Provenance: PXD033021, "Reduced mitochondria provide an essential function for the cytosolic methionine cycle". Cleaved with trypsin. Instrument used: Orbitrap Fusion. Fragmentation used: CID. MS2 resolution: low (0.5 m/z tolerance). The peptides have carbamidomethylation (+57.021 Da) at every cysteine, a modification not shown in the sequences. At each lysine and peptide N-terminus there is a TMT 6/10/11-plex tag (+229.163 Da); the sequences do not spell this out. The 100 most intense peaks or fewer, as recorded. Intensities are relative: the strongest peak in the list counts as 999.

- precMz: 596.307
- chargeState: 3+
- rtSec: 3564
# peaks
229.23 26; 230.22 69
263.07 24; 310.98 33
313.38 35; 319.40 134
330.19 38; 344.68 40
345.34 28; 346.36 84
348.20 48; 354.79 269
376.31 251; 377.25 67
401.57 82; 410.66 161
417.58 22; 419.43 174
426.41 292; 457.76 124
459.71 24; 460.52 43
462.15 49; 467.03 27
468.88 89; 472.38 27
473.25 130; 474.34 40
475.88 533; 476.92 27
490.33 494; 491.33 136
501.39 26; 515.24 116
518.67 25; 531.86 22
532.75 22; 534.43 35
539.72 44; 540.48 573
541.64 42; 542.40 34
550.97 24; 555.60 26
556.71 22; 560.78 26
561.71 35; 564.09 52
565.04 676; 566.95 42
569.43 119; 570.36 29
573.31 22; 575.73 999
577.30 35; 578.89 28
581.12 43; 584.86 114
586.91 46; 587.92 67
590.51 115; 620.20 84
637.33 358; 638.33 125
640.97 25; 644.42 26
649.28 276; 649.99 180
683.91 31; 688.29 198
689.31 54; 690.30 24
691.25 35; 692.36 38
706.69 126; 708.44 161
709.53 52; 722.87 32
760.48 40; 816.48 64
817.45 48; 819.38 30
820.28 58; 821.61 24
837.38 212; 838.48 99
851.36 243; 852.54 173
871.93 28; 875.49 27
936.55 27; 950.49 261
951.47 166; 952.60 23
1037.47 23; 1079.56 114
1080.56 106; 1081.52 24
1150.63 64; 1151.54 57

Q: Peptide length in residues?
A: A total of 11 residues.

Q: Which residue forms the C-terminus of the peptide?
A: K, that is, lysine.

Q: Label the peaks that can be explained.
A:
mz,ion
319.40,y3^2+
354.79,y4^2+
376.31,y1
377.25,y1 M+1
419.43,y5^2+
426.41,b5^2+
468.88,y6^2+
473.25,y2-17
474.34,y2-17 M+1
475.88,b6^2+
490.33,y2
491.33,y2 M+1
540.48,b7^2+
575.73,b8^2+
590.51,p-18^3+
637.33,y3
638.33,y3 M+1
649.28,b9^2+
688.29,b4
689.31,b4 M+1
706.69,b10^2+
708.44,y4
709.53,y4 M+1
837.38,y5
838.48,y5 M+1
851.36,b5
936.55,y6
950.49,b6
951.47,b6 M+1
1079.56,b7
1150.63,b8
1151.54,b8 M+1

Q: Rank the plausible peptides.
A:
1. SENQYVEAM[+15.9949]NK [99%]